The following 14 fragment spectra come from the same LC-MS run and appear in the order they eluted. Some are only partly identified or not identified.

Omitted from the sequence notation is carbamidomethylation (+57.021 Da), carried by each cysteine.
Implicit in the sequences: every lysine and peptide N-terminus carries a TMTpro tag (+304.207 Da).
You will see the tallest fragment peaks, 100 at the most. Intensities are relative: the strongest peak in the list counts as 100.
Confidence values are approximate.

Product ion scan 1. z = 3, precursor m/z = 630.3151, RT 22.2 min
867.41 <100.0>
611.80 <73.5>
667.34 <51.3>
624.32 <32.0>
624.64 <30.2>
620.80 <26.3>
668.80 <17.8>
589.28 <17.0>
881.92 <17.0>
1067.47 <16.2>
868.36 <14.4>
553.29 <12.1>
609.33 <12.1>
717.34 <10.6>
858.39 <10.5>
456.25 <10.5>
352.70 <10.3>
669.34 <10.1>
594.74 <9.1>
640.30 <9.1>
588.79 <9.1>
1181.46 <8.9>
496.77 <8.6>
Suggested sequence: RGGEASGTSDGGPPPSR - 60%
Annotated peaks:
456.25: y(4)
667.34: y(7)
352.70: b(4)++
611.80: b(10)++
640.30: b(11)++
717.34: b(13)++
624.32: parent-H2O+++
624.64: parent-NH3+++

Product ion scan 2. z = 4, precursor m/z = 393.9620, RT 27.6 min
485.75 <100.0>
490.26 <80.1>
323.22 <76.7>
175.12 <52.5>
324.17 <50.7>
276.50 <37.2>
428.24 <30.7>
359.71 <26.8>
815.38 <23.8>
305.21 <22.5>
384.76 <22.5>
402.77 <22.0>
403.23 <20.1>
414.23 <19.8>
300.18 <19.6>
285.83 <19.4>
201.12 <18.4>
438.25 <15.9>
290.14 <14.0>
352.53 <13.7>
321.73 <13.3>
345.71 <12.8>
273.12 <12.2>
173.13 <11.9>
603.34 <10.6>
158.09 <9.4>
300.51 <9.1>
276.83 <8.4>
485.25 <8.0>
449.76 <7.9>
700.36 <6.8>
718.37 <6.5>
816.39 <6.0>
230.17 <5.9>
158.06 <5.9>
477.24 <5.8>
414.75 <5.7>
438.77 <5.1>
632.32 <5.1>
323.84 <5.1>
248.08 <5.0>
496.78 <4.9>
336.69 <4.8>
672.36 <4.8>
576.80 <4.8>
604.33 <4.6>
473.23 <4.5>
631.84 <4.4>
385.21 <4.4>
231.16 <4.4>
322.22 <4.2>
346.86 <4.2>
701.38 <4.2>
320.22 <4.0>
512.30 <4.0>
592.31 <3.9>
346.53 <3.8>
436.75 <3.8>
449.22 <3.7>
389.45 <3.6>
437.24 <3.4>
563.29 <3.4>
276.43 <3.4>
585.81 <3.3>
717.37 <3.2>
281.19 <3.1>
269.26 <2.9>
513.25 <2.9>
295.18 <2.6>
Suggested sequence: RQEHDISLDR - 99%
Elemental formula: C59[13C]7H110N20[15N]2O22
Matched intensity: 55%
Annotated peaks:
175.12: y(1)
290.14: y(2)
403.23: y(3)
490.26: y(4)
603.34: y(5)
718.37: y(6)
231.16: b(1)++
295.18: b(2)++
359.71: b(3)++
428.24: b(4)++
285.83: b(4)+++
485.75: b(5)++
324.17: b(5)+++
585.81: b(7)++
158.09: y(1)-NH3
273.12: y(2)-NH3
473.23: y(4)-NH3
700.36: y(6)-H2O
701.38: b(3)-NH3
477.24: b(5)-NH3++
576.80: b(7)-H2O++
389.45: parent-H2O++++
173.13: internal IS-CO
201.12: internal IS
305.21: tag ion

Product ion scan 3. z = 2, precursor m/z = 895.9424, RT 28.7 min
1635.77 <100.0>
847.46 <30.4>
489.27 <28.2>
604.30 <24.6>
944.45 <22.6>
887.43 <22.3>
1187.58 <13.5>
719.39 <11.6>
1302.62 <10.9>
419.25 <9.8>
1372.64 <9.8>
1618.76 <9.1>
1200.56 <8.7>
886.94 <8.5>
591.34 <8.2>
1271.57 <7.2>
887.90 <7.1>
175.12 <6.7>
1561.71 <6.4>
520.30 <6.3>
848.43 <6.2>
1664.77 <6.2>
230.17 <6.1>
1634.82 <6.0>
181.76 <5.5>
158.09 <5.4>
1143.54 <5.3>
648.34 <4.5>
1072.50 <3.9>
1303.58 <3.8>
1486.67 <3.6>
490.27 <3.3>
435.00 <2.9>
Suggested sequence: NTAGAQPQDDSIGGR - 99%
Elemental formula: C66[13C]7H120N22[15N]2O28
Matched intensity: 59%
Annotated peaks:
175.12: y(1)
489.27: y(5)
604.30: y(6)
944.45: y(9)
1072.50: y(10)
1143.54: y(11)
1200.56: y(12)
1271.57: y(13)
1372.64: y(14)
419.25: b(1)
520.30: b(2)
591.34: b(3)
719.39: b(5)
847.46: b(6)
1187.58: b(9)
1302.62: b(10)
158.09: y(1)-NH3
886.94: parent-H2O++
887.43: parent-NH3++

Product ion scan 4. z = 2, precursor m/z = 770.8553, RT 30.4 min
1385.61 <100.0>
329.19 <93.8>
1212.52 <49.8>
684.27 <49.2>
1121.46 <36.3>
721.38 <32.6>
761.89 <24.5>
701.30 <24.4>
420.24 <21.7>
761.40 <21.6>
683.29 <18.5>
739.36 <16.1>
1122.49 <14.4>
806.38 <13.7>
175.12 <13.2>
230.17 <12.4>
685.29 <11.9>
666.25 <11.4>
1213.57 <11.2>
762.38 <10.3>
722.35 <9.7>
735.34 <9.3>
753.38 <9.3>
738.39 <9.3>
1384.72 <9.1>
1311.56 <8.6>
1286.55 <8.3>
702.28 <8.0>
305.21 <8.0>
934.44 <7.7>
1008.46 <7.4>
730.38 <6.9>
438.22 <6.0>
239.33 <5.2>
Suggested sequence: DGEEAGAYDGPR - 99%
Elemental formula: C58[13C]7H98N16[15N]2O25
Matched intensity: 35%
Source protein: Protein disulfide-isomerase A3 (PDIA3, P30101)
Protein positions: 108-119
Annotated peaks:
175.12: y(1)
329.19: y(3)
1121.46: y(11)
420.24: b(1)
735.34: b(4)
806.38: b(5)
934.44: b(7)
1212.52: b(9)

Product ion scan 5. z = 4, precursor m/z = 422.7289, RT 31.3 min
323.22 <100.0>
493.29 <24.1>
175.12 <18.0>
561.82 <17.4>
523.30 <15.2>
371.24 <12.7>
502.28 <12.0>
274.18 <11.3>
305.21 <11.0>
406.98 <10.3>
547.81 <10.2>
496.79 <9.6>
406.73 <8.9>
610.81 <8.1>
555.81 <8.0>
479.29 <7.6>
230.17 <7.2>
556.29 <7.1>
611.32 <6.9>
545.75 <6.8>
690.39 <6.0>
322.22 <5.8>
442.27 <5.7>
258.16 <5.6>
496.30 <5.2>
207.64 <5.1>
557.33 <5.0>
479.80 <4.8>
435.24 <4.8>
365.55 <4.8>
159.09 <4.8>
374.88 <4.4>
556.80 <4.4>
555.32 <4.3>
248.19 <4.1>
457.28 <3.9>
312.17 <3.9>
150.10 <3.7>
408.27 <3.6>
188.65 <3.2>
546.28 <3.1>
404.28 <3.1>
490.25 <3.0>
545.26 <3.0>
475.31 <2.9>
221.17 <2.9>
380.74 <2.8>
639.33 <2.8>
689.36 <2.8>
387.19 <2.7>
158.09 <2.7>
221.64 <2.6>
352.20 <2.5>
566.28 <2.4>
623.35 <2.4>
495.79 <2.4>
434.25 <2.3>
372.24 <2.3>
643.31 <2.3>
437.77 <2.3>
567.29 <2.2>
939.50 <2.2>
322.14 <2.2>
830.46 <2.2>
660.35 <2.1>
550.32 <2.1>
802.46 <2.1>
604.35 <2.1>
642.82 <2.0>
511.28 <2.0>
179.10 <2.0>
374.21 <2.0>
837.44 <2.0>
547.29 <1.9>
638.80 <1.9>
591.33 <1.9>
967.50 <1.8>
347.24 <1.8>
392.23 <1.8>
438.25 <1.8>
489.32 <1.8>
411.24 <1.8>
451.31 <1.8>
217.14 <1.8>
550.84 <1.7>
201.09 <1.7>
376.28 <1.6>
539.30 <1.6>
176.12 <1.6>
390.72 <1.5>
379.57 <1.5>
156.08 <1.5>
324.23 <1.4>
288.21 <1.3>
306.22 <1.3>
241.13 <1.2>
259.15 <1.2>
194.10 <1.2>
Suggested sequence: VAERPQHMLM[Oxidation]R - 80% / VAERPQHM[Oxidation]LMR - 10%
Annotated peaks (top candidate):
175.12: y(1)
435.24: y(3)
566.28: y(4)
642.82: y(10)++
404.28: b(1)
475.31: b(2)
604.35: b(3)
380.74: b(4)++
493.29: b(6)++
561.82: b(7)++
374.88: b(7)+++
158.09: y(1)-NH3
371.24: y(3)-CH4SO
502.28: y(4)-CH4SO
639.33: y(5)-CH4SO
376.28: a(1)
406.73: parent-CH4SO++++
305.21: tag ion
406.98: parent-CH4SO++++ M+1

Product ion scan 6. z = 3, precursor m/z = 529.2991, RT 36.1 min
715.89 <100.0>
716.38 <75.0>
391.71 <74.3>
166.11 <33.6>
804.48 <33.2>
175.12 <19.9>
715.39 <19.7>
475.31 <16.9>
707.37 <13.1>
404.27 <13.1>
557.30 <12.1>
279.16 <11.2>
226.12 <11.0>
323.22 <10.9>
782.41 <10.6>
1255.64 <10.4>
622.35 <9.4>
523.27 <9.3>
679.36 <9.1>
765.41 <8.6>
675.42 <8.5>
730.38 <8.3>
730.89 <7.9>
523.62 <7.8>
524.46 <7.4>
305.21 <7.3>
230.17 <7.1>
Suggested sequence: VALSEPQPERR - 99%
Elemental formula: C62[13C]7H117N19[15N]2O21
Matched intensity: 48%
Annotated peaks:
175.12: y(1)
166.11: y(2)++
557.30: y(4)
279.16: y(4)++
782.41: y(6)
391.71: y(6)++
404.27: b(1)
475.31: b(2)
675.42: b(4)
804.48: b(5)
765.41: y(6)-NH3
523.62: parent-NH3+++
226.12: internal PQ
305.21: tag ion

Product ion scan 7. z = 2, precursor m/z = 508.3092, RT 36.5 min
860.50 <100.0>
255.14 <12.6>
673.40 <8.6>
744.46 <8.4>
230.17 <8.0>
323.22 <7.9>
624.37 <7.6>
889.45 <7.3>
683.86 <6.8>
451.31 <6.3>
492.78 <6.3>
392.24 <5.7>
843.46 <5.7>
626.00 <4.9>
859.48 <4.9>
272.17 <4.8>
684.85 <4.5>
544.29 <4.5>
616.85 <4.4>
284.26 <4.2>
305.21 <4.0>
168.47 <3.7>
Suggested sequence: SPLAAPR - 80%
Annotated peaks:
272.17: y(2)
624.37: y(6)
392.24: b(1)
744.46: b(5)
255.14: y(2)-NH3

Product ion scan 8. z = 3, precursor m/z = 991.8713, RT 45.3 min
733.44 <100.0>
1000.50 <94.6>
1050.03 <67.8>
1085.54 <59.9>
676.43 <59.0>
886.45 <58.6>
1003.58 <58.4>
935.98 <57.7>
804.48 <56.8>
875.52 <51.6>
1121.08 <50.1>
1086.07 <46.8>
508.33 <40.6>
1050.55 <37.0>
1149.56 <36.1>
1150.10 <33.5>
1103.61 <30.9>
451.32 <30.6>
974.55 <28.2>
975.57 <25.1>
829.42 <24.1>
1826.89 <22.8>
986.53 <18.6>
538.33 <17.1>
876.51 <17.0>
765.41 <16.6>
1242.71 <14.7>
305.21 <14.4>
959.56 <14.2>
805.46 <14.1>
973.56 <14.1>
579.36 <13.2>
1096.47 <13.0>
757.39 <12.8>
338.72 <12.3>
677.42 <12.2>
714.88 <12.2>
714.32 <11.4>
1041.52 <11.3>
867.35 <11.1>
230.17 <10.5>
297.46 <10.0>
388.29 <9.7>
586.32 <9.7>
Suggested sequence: RVENSIPAAGETQNVEVAAGPAGK - 90%
Elemental formula: C115[13C]14H215N33[15N]4O42
Matched intensity: 69%
Source protein: Spliceosome associated factor 3, U4/U6 recycling protein (SART3, Q15020)
Protein positions: 646-669
Annotated peaks:
451.32: y(1)
508.33: y(2)
676.43: y(4)
338.72: y(4)++
733.44: y(5)
804.48: y(6)
875.52: y(7)
1103.61: y(9)
1086.07: y(20)++
1003.58: b(6)
586.32: b(8)++
1242.71: b(9)
714.88: b(11)++
765.41: b(12)++
886.45: b(14)++
935.98: b(15)++
1000.50: b(16)++
1050.03: b(17)++
1121.08: b(19)++
829.42: y(14)-NH3++
986.53: b(6)-NH3
1041.52: b(17)-NH3++
305.21: tag ion

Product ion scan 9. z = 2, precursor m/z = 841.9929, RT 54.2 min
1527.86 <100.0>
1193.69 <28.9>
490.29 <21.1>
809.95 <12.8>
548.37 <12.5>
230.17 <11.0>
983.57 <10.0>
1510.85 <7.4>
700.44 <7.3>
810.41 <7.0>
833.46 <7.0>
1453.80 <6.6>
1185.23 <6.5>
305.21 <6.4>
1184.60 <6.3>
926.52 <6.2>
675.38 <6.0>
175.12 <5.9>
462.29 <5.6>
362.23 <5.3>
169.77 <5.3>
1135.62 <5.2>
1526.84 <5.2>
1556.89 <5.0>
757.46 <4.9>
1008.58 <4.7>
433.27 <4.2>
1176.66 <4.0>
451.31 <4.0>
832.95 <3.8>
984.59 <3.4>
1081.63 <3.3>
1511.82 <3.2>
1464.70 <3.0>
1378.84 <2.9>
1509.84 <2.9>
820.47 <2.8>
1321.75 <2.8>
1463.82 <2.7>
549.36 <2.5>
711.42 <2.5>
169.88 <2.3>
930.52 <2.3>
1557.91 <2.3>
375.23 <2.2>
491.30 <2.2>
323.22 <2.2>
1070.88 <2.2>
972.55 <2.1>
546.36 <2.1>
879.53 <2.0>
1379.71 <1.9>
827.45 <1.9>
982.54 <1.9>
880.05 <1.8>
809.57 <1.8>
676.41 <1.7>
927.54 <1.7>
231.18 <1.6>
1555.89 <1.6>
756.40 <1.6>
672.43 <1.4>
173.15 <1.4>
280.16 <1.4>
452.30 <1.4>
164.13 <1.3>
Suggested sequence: GQPLGPAGVQVSLR - 99%
Elemental formula: C68[13C]7H128N20[15N]2O21
Matched intensity: 31%
Annotated peaks:
175.12: y(1)
375.23: y(3)
926.52: y(9)
983.57: y(10)
1193.69: y(12)
1321.75: y(13)
362.23: b(1)
490.29: b(2)
700.44: b(4)
757.46: b(5)
982.54: b(8)
1081.63: b(9)
1176.66: y(12)-NH3
462.29: a(2)
672.43: a(4)
833.46: parent-NH3++
305.21: tag ion

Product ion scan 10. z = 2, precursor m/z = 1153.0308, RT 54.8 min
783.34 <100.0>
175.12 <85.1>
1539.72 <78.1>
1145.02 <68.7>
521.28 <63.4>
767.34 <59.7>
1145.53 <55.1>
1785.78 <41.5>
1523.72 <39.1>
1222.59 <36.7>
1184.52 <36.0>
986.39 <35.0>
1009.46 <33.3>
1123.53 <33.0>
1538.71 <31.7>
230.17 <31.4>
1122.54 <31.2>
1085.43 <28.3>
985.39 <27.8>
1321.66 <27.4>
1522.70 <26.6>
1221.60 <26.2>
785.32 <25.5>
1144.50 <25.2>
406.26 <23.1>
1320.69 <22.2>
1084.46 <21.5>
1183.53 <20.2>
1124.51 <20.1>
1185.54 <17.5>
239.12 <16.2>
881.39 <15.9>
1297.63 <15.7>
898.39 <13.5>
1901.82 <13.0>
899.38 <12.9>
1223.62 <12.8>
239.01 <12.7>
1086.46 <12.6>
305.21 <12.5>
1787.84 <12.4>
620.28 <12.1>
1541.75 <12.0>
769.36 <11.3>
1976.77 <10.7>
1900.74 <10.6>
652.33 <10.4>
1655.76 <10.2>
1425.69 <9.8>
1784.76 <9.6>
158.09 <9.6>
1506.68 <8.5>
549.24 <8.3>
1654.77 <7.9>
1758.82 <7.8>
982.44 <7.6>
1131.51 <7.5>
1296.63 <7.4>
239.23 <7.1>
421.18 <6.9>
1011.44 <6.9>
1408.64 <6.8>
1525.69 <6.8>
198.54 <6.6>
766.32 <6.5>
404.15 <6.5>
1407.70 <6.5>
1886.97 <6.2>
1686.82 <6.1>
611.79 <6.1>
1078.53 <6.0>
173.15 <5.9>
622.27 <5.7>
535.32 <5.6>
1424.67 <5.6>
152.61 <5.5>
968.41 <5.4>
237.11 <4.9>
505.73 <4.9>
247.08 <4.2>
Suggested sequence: TDMDNQIVVSDYAQMDR - 99%
Elemental formula: C89[13C]7H154N24[15N]2O35S2
Matched intensity: 45%
Source protein: T-complex protein 1 subunit delta (CCT4, P50991)
Protein positions: 258-274
Annotated peaks:
175.12: y(1)
421.18: y(3)
549.24: y(4)
620.28: y(5)
783.34: y(6)
985.39: y(8)
1084.46: y(9)
1183.53: y(10)
1296.63: y(11)
1424.67: y(12)
1538.71: y(13)
1784.76: y(15)
406.26: b(1)
521.28: b(2)
652.33: b(3)
767.34: b(4)
881.39: b(5)
1009.46: b(6)
1122.54: b(7)
1221.60: b(8)
1320.69: b(9)
1407.70: b(10)
158.09: y(1)-NH3
404.15: y(3)-NH3
766.32: y(6)-NH3
1144.50: parent-NH3++
247.08: internal DM
305.21: tag ion
1222.59: b(8) M+1

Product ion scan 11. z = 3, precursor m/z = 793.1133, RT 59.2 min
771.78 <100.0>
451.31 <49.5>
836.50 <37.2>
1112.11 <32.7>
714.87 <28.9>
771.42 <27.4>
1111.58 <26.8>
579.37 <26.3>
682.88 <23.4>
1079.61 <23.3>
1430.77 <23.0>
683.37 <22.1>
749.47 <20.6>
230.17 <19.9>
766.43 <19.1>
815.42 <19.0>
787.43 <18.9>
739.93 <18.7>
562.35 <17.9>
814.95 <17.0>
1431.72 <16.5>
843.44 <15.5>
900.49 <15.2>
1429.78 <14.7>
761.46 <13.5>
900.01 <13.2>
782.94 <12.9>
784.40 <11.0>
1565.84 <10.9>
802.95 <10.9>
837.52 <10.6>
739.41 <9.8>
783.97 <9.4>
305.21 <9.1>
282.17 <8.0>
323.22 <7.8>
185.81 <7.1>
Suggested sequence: M[Oxidation]RLESLSYQLSGLQK - 90%
Elemental formula: C92[13C]14H179N23[15N]4O31S
Matched intensity: 46%
Source protein: Lamin-B2 (LMNB2, Q03252)
Protein positions: 312-326
Annotated peaks:
451.31: y(1)
579.37: y(2)
749.47: y(4)
836.50: y(5)
714.87: b(9)++
771.42: b(10)++
843.44: b(12)++
562.35: y(2)-NH3
771.78: parent-CH4SO+++
787.43: parent-NH3+++
305.21: tag ion

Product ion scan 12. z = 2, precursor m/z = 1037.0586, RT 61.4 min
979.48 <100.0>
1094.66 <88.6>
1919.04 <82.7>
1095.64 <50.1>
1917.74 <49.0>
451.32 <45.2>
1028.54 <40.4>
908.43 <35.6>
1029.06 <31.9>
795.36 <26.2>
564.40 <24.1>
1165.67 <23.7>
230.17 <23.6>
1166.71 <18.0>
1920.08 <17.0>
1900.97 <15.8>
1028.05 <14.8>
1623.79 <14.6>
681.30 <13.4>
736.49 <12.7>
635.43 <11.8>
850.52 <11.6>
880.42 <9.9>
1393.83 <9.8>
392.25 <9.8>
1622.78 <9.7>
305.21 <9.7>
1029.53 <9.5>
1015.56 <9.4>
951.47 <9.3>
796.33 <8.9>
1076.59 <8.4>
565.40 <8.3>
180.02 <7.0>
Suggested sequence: SCENLAPFNTALK - 99%
Elemental formula: C79[13C]14H151N19[15N]4O27S
Matched intensity: 52%
Source protein: Aminoacyl tRNA synthase complex-interacting multifunctional protein 2 (AIMP2, Q13155)
Protein positions: 305-317
Annotated peaks:
451.32: y(1)
564.40: y(2)
635.43: y(3)
736.49: y(4)
850.52: y(5)
1094.66: y(7)
1165.67: y(8)
392.25: b(1)
795.36: b(4)
908.43: b(5)
979.48: b(6)
1028.05: parent-H2O++
1028.54: parent-NH3++

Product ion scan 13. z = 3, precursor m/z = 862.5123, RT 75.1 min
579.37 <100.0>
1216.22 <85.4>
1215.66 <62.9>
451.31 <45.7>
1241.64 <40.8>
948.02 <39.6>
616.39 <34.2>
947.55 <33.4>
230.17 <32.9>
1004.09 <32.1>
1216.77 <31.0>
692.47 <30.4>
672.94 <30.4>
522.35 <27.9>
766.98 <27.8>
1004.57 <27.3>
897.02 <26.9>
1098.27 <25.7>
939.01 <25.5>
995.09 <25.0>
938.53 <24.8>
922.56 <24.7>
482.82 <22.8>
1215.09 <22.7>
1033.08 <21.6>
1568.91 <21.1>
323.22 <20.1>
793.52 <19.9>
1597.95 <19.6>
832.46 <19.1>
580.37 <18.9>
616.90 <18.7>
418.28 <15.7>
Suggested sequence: NKLPGLITSMETIGAK - 99%
Elemental formula: C97[13C]21H204N22[15N]6O32S
Matched intensity: 50%
Source protein: Exocyst complex component 7 (EXOC7, Q9UPT5)
Protein positions: 459-474
Annotated peaks:
451.31: y(1)
522.35: y(2)
579.37: y(3)
692.47: y(4)
793.52: y(5)
922.56: y(6)
482.82: b(3)++
616.39: b(6)++
672.94: b(7)++
766.98: b(9)++
897.02: b(11)++
947.55: b(12)++
1004.09: b(13)++
938.53: b(12)-H2O++
939.01: b(12)-NH3++
995.09: b(13)-H2O++

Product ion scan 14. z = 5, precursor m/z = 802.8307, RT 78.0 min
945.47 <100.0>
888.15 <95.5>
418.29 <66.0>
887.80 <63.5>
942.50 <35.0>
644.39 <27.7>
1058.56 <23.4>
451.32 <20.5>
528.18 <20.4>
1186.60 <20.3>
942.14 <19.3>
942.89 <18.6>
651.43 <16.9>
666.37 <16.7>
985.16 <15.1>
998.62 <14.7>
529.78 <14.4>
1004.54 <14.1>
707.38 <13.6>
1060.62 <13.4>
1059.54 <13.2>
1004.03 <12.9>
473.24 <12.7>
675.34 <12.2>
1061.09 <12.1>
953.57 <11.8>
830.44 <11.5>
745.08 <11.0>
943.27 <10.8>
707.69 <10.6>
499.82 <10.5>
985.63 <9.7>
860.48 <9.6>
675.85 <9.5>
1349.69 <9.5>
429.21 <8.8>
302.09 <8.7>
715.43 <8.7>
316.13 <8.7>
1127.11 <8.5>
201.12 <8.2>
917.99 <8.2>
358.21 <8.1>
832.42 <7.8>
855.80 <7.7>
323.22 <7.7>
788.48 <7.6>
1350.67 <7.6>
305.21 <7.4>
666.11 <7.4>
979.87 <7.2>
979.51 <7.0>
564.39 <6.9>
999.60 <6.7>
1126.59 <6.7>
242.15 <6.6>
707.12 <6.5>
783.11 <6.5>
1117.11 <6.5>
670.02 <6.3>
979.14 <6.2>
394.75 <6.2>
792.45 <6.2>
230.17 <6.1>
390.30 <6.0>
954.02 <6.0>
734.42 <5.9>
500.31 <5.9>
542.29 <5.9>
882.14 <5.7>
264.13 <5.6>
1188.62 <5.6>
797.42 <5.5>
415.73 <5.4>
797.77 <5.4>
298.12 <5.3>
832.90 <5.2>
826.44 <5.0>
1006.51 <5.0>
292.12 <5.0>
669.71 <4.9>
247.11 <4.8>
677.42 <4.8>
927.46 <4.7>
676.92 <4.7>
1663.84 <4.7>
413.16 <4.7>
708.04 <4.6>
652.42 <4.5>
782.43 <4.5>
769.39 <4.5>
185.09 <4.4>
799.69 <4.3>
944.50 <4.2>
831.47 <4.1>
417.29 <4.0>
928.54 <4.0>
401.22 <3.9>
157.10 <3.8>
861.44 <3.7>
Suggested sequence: LPEADDIQYPSMLLLTADHDDRVVPLHSLK - 99%
Elemental formula: C167[13C]14H291N41[15N]4O54S
Matched intensity: 41%
Annotated peaks:
451.32: y(1)
564.39: y(2)
651.43: y(3)
788.48: y(4)
394.75: y(4)++
998.62: y(6)
499.82: y(6)++
860.48: y(12)++
917.99: y(13)++
1004.03: y(15)++
669.71: y(15)+++
707.38: y(16)+++
1117.11: y(17)++
745.08: y(17)+++
418.29: b(1)
644.39: b(3)
715.43: b(4)
830.44: b(5)
945.47: b(6)
1058.56: b(7)
1186.60: b(8)
1349.69: b(9)
944.50: y(14)-H2O++
927.46: b(6)-H2O
390.30: a(1)
298.12: internal PSM-H2O
302.09: internal ADD
316.13: internal PSM
358.21: internal MLL
413.16: internal PEAD
429.21: internal PSML
542.29: internal PSMLL
305.21: tag ion

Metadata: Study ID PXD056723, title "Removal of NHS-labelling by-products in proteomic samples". Organisms in this study: Homo sapiens and Bos taurus. The sample: strain: Expi293; material: cell line tryptic peptides; treatment: Tris quench. The proteins had been digested by trypsin. The fragmentation method was HCD, and the measurements were made on Orbitrap Ascend.